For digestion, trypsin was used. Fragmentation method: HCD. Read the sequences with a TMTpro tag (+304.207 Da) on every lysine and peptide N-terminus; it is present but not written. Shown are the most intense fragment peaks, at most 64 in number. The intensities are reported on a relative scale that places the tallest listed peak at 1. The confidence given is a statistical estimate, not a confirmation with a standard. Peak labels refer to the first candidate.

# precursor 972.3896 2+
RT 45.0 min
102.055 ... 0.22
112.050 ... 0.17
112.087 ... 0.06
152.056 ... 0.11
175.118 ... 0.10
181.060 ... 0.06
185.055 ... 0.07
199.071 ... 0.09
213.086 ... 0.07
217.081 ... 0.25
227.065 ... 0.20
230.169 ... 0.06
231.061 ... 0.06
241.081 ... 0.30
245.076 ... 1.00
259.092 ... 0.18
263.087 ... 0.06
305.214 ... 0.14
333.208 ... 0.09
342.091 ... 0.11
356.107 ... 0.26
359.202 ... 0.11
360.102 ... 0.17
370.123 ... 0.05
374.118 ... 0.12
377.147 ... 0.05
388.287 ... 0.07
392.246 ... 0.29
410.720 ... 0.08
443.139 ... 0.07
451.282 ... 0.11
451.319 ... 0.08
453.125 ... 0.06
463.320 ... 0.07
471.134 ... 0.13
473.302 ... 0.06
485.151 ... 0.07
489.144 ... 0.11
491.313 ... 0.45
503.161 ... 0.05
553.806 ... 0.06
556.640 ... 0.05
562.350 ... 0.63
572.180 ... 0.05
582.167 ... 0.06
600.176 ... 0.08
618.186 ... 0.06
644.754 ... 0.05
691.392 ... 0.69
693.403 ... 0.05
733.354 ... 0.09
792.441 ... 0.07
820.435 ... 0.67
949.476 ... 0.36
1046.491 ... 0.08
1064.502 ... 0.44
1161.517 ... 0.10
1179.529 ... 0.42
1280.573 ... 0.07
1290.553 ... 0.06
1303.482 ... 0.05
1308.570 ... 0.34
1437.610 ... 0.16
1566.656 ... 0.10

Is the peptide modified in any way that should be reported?
No, none.

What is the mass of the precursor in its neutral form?
1942.765 Da, calculated as (m/z − 1.00728) × 2.

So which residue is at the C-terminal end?
Aspartate, D.

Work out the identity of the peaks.
102.055 -> immonium E; 231.061 -> internal-DD; 241.081 -> internal-EE-H2O; 245.076 -> y2-H2O; 259.092 -> internal-EE; 263.087 -> y2; 305.214 -> cleaved tag; 356.107 -> internal-EED-H2O; 360.102 -> y3-H2O; 374.118 -> internal-EED; 392.246 -> b1; 463.320 -> a2; 473.302 -> b2-H2O; 489.144 -> y4-H2O; 491.313 -> b2; 503.161 -> internal-EEED; 562.350 -> b3; 618.186 -> y5-H2O; 691.392 -> b4; 792.441 -> a5; 820.435 -> b5; 949.476 -> b6; 1046.491 -> b7-H2O; 1064.502 -> b7; 1161.517 -> b8-H2O; 1179.529 -> b8; 1280.573 -> a9; 1290.553 -> b9-H2O; 1308.570 -> b9; 1437.610 -> b10; 1566.656 -> b11

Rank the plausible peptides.
SVAEEEDDEEEDED
Certainty: 99%
Competing matches: none found

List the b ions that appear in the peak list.
b1, b2, b3, b4, b5, b6, b7, b8, b9, b10 and b11.